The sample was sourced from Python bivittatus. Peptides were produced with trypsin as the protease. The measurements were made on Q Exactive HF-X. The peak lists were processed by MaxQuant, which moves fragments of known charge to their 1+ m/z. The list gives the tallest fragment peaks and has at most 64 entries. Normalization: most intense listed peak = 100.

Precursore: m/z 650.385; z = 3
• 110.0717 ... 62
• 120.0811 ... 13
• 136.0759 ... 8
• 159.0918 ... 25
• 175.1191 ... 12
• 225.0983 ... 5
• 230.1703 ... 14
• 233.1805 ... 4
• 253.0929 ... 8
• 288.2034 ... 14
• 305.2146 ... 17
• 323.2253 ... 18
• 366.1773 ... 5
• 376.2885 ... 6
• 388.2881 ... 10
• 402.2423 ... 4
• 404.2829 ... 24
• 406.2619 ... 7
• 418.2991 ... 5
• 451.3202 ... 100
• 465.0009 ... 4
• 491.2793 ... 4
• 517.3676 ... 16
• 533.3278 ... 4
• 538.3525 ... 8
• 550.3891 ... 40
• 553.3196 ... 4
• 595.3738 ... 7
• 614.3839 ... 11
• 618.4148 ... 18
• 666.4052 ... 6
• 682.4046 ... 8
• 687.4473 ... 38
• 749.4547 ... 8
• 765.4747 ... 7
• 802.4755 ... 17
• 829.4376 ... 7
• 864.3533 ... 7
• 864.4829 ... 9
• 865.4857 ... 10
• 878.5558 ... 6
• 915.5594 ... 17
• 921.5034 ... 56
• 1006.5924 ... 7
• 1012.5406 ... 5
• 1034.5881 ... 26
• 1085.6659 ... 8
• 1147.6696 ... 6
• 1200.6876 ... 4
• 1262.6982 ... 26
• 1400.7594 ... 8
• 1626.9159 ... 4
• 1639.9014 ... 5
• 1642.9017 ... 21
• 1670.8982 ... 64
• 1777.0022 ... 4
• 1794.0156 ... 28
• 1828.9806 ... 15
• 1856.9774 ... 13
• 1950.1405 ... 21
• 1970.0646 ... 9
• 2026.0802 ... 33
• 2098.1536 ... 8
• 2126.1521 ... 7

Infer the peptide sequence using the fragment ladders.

For the precursor at m/z 650.385 in charge state 3+, the neutral mass is 1948.133 Da.

From a start of water plus a proton (19.018), the y ions read from the C-terminal end:
y1 451.3202: +432.3024 = K(+304.21)
y2 550.3891: +99.0689 = V
y3 687.4473: +137.0582 = H
y4 802.4755: +115.0282 = D
y5 915.5594: +113.0839 = L/I
y7 1085.6659: +170.1065 = possibly A + V, or G + L/I
y8 1200.6876: +115.0217 = D
How far from the last y ion to MH+? 748.45 = an open gap

The b ladder begins at 1.007 (a proton) and is read from the N-terminus:
b1 404.2829: +403.2756 = V with the terminal +304.21
b2 517.3676: +113.0847 = L/I
b3 618.4148: +101.0472 = T
b4 749.4547: +131.0399 = M
b5 864.4829: +115.0282 = D
b6 921.5034: +57.0205 = G
b7 1034.5881: +113.0847 = L/I
b8 1147.6696: +113.0815 = L/I
b9 1262.6982: +115.0286 = D
From: last b ion; to: whole peptide (MH+ - H2O); difference: 668.43 = an open gap

The spectrum is assigned to [TMTpro]-VLTMDGIIDHVK[TMTpro], calculated mass 1948.131 Da. Telling L from I takes more than these masses.

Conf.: almost certain
Peaks accounted for:
y1: 451.3202
y2: 550.3891
y3: 687.4473
y4: 802.4755
y5: 915.5594
y7: 1085.6659
y8: 1200.6876
b1: 404.2829
b2: 517.3676
b3: 618.4148
b4: 749.4547
b5: 864.4829
b6: 921.5034
b7: 1034.5881
b8: 1147.6696
b9: 1262.6982
a1: 376.2885
a7: 1006.5924
int(DH-CO): 225.0983
int(DH): 253.0929
int(IDH): 366.1773
imm H: 110.0717
intact tag: 305.2146
b5+i: 865.4857